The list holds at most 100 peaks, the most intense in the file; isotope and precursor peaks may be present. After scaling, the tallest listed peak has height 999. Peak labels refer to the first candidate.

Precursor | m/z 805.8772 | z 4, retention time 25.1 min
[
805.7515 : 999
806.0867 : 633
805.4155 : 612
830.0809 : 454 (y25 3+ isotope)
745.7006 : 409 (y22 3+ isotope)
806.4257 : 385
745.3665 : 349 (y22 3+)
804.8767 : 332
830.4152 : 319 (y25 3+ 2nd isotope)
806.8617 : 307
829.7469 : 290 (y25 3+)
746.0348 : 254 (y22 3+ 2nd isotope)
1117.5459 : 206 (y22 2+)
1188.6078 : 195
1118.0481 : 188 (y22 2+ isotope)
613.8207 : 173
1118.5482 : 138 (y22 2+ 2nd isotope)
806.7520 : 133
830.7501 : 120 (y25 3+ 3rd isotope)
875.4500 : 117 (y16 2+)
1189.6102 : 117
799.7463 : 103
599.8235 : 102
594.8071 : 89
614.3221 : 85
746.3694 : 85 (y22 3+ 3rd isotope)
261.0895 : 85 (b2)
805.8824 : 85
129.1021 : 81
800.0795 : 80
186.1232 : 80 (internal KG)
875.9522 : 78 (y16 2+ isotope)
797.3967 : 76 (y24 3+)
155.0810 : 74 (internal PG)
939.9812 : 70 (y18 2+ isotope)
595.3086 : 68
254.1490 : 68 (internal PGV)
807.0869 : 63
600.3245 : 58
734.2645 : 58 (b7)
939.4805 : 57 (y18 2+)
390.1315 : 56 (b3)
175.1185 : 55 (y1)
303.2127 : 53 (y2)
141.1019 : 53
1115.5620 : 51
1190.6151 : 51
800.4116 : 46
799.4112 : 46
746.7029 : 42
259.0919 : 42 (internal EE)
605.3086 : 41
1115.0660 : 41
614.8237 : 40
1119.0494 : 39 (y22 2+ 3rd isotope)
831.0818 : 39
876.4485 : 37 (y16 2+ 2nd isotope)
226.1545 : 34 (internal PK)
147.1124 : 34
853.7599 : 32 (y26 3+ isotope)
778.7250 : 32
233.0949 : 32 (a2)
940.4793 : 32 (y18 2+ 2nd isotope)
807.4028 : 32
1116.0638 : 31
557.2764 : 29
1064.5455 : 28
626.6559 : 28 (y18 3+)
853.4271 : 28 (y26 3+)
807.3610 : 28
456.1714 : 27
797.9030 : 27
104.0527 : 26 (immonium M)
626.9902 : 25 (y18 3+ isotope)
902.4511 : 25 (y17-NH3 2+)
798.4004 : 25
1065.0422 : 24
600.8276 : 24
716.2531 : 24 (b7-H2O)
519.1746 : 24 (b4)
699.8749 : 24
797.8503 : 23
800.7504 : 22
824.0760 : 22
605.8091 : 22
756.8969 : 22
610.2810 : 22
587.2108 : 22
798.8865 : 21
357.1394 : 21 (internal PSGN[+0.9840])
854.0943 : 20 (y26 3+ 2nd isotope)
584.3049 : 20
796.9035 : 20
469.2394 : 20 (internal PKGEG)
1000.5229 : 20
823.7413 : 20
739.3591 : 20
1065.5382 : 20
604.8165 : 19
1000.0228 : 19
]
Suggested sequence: MEEESGAPGVPSGN[+0.9840]GAPGPKGEGERPAQNEKR
Reliability: 99%
Other candidates: none in contention
Precursor error: -1.7 ppm
Bond coverage: 11 of 31
Protein match: Heterogeneous nuclear ribonucleoprotein M (HNRNPM, P52272)
Protein's organism: Homo sapiens
Observed mass: 3219.480 Da
Order not fixed by the main ion series: M1-E2, S5-G6, G9-V10, P11-N14, G15-A16, P17-E30

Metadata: The sample under study is from Homo sapiens. Proteins were proteolysed with trypsin. Fragment ions were generated by HCD.